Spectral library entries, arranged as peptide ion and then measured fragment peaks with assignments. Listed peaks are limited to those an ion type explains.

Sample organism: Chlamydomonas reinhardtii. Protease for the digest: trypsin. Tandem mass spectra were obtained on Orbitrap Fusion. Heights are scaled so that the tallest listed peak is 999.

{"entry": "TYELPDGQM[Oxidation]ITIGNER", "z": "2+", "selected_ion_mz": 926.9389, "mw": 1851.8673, "mz_array": [136.075, 175.119, 197.128, 213.087, 215.139, 237.123, 243.133, 247.107, 265.118, 287.137, 293.113, 304.161, 326.173, 366.167, 376.150, 394.160, 398.166, 406.198, 418.205, 475.225, 489.235, 507.245, 545.204, 588.309, 641.823, 658.286, 664.816, 665.312, 672.328, 673.822, 689.355, 698.363, 721.853, 730.366, 802.444, 885.475, 949.474, 1070.560, 1134.554, 1185.588, 1249.577, 1282.638, 1328.624, 1329.602, 1346.638, 1395.718, 1459.709, 1524.766, 1588.762], "intensity_array": [84, 74, 19, 71, 90, 999, 47, 22, 899, 19, 90, 23, 20, 16, 55, 845, 82, 54, 24, 349, 25, 64, 52, 121, 46, 61, 50, 60, 17, 475, 399, 27, 17, 90, 167, 96, 117, 190, 203, 80, 87, 975, 51, 20, 867, 63, 29, 28, 27], "ion": ["imm. Y", "y1", "int(IT-H2O)", "int(PD)", "int(IT)", "a2", "int(EL)", "b2-H2O", "b2", "y2-NH3", "int(YE)", "y2", "int(LPD)", "a3", "b3-H2O", "b3", "int(PDGQ)", "int(YEL)", "y3", "y4", "b4-H2O", "b4", "int(PDGQM[Oxidation])", "y5", "y12-CH4SO++", "int(PDGQM[Oxidation]I)", "y12-H2O++", "y12-NH3++", "y6-NH3", "y12++", "y6", "y13-CH4SO++", "y13-NH3++", "y13++", "y7", "y8-CH4SO", "y8", "y10-CH4SO", "y10", "y11-CH4SO", "y11", "y12-CH4SO", "y12-H2O", "y12-NH3", "y12", "y13-CH4SO", "y13", "y14-CH4SO", "y14"]}
Chance of being right: 99%